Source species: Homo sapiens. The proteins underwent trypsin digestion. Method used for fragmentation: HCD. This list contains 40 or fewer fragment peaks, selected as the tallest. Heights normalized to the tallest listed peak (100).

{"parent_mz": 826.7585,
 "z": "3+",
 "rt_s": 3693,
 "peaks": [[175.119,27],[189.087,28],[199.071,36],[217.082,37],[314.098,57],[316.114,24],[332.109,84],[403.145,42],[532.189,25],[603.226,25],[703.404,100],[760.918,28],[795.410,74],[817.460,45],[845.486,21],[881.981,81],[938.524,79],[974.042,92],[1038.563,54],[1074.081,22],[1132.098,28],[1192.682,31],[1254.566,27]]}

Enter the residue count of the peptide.
Its length is 23 residues.

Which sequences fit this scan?
DTDAEALELDGRPHLLLASASQR
Est. probability: 0.99

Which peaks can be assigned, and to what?
- 703.404: y13++
- 974.042: y18++
- 332.109: b3+
- 881.981: y16++
- 938.524: y17++
- 314.098: b3-H2O+
- 1038.563: y19++
- 817.460: y15++
- 403.145: b4+
- 217.082: b2+
- 199.071: b2-H2O+
- 1192.682: y11+
- 189.087: a2+
- 760.918: y14++
- 175.119: y1+
- 603.226: b6+
- 532.189: b5+
- 316.114: internal-DAE
- 1074.081: y20++
- 845.486: y8+

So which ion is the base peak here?
Identity of m/z 703.404: y13++ - the last 13 residues (GRPHLLLASASQR), charge 2+.

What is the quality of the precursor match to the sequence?
The theoretical value, m/z 826.7576, yields a relative error of +1.1 ppm.

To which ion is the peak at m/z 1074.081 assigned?
m/z 1074.081 is labelled y20++, which refers to the last 20 residues (AEALELDGRPHLLLASASQR), charge 2+.

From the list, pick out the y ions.
y1, y8, y11, y13, y14, y15, y16, y17, y18, y19 and y20.